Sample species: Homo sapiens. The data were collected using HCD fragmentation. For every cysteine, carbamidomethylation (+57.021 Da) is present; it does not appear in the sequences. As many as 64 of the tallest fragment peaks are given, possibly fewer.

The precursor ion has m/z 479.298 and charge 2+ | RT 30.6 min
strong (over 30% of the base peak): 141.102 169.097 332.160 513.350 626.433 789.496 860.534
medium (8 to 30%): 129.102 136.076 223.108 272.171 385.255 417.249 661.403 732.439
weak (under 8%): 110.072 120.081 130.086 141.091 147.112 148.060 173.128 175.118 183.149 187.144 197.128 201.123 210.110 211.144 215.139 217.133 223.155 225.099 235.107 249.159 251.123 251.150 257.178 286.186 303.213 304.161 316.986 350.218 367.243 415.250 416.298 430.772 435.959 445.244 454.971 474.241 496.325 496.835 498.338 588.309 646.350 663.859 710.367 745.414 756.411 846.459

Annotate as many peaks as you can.
147.112 is y1, 303.213 is y2, 416.298 is y3, 513.350 is y4, 257.178 is y4++, 626.433 is y5, 789.496 is y6, 860.534 is y7, 430.772 is y7++, 169.097 is b2, 332.160 is b3, 445.244 is b4, 129.102 is y1-H2O, 130.086 is y1-NH3, 286.186 is y2-NH3, 496.325 is y4-NH3, 141.102 is a2, 304.161 is a3, 417.249 is a4, 183.149 is int IP-CO, 211.144 is int IP, 235.107 is int AY, 367.243 is int PIR, 136.076 is Y immonium

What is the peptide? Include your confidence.
1) PAYIPIRK [very high, 99%]

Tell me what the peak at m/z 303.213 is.
The ion observed at m/z 303.213 is y2. It represents the last 2 residues (RK), charge 1+.